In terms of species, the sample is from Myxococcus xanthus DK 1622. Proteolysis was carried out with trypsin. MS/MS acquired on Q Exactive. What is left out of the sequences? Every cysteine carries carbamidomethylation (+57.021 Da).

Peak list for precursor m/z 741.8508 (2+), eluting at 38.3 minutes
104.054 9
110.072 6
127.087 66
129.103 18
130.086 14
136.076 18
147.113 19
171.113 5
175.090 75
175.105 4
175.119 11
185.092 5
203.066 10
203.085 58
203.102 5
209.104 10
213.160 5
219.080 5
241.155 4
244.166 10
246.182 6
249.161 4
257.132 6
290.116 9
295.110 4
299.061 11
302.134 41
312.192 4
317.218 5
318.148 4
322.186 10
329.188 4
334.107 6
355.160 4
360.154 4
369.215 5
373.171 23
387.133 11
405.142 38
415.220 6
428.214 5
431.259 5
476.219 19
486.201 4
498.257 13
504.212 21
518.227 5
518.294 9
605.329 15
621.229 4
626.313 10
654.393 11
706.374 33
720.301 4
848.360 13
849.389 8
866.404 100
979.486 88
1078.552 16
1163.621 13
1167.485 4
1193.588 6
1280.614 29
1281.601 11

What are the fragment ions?
147.113 y1 +K
246.182 y2 +V
317.218 y3 +A
431.259 y4 +N
518.294 y5 +S
605.329 y6 +S
706.374 y7 +T
866.404 y8 +C
979.486 y9 +I
1078.552 y10 +V
1193.588 y11 +D
1280.614 y12 +S
203.085 b2 +AM
290.116 b3 +S
405.142 b4 +D
504.212 b5 +V
129.103 y1-H2O
130.086 y1-NH3
387.133 b4-H2O
486.201 b5-H2O
175.090 a2
476.219 a5
171.113 internal AV
203.066 internal SD
213.160 internal VI
219.080 internal MS
302.134 internal SDV
334.107 internal MSD
360.154 internal SSNA
415.220 internal SDVI
104.054 immonium M

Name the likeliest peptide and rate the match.
#1 AMSDVICTSSNAVK (0.99)

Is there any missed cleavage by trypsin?
No, none.